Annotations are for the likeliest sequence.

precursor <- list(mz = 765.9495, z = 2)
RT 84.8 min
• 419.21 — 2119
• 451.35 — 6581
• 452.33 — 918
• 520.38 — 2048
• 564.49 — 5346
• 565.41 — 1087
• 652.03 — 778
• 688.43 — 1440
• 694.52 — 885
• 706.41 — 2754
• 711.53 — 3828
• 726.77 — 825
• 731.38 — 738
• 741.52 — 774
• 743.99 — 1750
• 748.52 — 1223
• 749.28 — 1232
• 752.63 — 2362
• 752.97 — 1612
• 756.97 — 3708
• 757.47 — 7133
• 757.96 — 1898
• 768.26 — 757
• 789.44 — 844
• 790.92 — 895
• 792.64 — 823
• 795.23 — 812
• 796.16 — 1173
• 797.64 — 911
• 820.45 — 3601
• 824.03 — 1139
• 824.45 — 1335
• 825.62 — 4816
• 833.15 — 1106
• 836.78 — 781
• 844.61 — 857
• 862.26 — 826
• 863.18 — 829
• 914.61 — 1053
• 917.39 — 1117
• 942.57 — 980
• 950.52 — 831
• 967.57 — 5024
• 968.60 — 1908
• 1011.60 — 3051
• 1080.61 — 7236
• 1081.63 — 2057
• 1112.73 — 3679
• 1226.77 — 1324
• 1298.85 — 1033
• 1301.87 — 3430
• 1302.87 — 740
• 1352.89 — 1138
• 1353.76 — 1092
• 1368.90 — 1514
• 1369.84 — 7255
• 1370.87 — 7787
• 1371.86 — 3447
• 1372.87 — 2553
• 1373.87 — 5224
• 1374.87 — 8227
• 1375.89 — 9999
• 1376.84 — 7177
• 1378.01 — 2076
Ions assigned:
451.35,y1+
564.49,y2+
711.53,y3+
825.62,y4+
1011.60,y5+
1112.73,y6+
419.21,b1+
520.38,b2+
706.41,b3+
820.45,b4+
967.57,b5+
1080.61,b6+
694.52,y3-NH3+
688.43,b3-H2O+
950.52,b5-NH3+
756.97,precursor-H2O++
452.33,y1+ isotope
565.41,y2+ isotope
968.60,b5+ isotope
1081.63,b6+ isotope
Suggested sequence: (+304.21)-NTWNFLK(+304.21)
Est. probability: 99%
Other contenders: nothing close
PTMs: a TMTpro tag on the N-terminus and a TMTpro tag on K7
Molecular formula: C60[13C]14H113N13[15N]4O17
Monoisotopic mass: 1529.8851 Da
Precursor error: -0.5 ppm
Matched intensity: 38%
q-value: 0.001
Precursor neutral mass: 1529.884 Da

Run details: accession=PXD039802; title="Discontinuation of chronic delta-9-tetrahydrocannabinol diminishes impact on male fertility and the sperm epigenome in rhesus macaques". The sample under study is from Macaca mulatta. Conditions of this sample: run type: fraction series; material: seminal fluid; mixed conditions: pre-THC, moderate THC, heavy THC and post-discontinuation samples plus pooled reference. Proteolysis: trypsin. Tandem mass spectra were obtained on Orbitrap Fusion. Low-resolution MS/MS; allow 0.5 m/z on fragment masses.